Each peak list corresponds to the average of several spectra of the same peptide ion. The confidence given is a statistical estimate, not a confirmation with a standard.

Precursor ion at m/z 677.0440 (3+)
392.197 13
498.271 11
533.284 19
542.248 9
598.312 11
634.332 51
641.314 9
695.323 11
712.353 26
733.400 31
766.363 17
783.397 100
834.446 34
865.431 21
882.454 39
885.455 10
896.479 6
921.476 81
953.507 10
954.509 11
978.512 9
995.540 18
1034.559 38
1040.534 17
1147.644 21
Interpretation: LQELNNAVIISTVTGDLTK (high, 99%)
Modified residues: none
Peak assignments: 533.284 = y5, 598.312 = b5, 634.332 = y6, 695.323 = b6-17, 712.353 = b6, 733.400 = y7, 766.363 = b7-17, 783.397 = b7, 834.446 = y8, 865.431 = b8-17, 882.454 = b8, 921.476 = y9, 978.512 = b9-17, 995.540 = b9, 1034.559 = y10, 1147.644 = y11

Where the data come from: Sampled organism(s): Zea mays. Fragmentation: CID.